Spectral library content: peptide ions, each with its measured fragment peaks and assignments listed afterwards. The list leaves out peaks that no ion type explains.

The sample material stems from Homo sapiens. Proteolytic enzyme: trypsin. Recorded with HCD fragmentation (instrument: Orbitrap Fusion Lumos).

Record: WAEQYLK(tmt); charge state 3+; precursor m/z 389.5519
136.076 614 imm. Y
159.092 195 imm. W
173.092 23 internal-AE-CO
201.087 40 internal-AE
230.129 112 a2
230.170 231 cleaved tag
258.123 128 b2
264.134 14 internal-QY-CO
292.130 19 internal-QY
318.205 18 y3-NH3²⁺
329.146 49 internal-AEQ
359.253 19 y1-NH3
369.156 18 b3-H2O
376.276 999 y1
387.167 114 b3
489.360 242 y2
498.200 30 b4-NH3
515.224 24 b4
652.423 15 y3
ID confidence: 0.98

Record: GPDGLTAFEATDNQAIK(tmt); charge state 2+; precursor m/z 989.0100
120.080 88 imm. F
155.081 98 b2
213.087 196 internal-PD
230.170 536 cleaved tag
270.108 495 b3
327.129 174 b4
376.276 999 y1
412.220 541 a5
422.203 113 b5-H2O
440.215 182 b5
489.359 591 y2
523.251 157 b6-H2O
560.399 463 y3
594.288 129 b7-H2O
612.305 138 b7
671.434 120 y4-NH3
688.456 215 y4
802.499 490 y5
900.504 118 y6-NH3
917.523 193 y6
1018.575 410 y7
1089.608 538 y8
1218.648 341 y9
1365.720 386 y10
1436.756 218 y11
ID confidence: 0.99